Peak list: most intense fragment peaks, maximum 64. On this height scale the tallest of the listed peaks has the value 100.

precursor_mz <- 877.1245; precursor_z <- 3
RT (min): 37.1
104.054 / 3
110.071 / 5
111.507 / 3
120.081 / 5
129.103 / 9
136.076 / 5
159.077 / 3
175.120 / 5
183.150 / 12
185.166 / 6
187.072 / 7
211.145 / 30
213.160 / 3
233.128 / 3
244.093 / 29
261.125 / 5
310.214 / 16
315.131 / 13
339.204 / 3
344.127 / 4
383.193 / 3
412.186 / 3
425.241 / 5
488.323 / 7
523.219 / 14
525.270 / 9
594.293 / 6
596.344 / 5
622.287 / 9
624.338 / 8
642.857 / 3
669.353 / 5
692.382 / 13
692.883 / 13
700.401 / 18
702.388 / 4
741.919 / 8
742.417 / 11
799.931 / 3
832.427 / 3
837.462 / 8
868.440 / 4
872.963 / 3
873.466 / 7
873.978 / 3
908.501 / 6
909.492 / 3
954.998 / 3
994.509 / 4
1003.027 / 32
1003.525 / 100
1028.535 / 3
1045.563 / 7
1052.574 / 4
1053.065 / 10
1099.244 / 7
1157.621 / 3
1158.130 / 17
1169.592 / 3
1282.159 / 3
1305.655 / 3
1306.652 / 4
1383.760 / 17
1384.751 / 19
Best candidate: DAGAPLVPYFDVPLQ(deam)HAHPDILSR 60%
Precursor neutral mass: 2628.352 Da
Annotated peaks: {"y1+": 175.120, "y4+": 488.323, "y6+": 700.401, "y7+": 837.462, "y8+": 908.501, "y9+": 1045.563, "y12+": 1384.751, "y12++": 692.883, "y13++": 742.417, "y14++": 799.931, "y15++": 873.466, "y16++": 954.998, "y17++": 1003.525, "y18++": 1053.065, "y20++": 1158.130, "b2+": 187.072, "b3+": 244.093, "b4+": 315.131, "b5+": 412.186, "b6+": 525.270, "b7+": 624.338, "y9-NH3+": 1028.535, "y17-H2O++": 994.509, "a2+": 159.077, "a7+": 596.344, "internal-PL-CO": 183.150, "internal-LV-CO": 185.166, "internal-PL": 211.145, "internal-LV": 213.160, "internal-PY-CO": 233.128, "internal-PY": 261.125, "internal-PLV": 310.214, "internal-GAPL": 339.204, "internal-DVPL": 425.241, "internal-PYFD": 523.219, "immonium H": 110.071, "immonium F": 120.081, "immonium Y": 136.076}

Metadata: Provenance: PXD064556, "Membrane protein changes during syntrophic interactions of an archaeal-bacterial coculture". Organisms in this study: Nitratidesulfovibrio vulgaris str. Hildenborough and Methanococcus maripaludis S2. Conditions of this sample: material: whole cells; medium: CCMA medium, anaerobic, 37 °C; time: stationary phase. The proteins underwent trypsin digestion. Instrument: Orbitrap Exploris 480, HCD.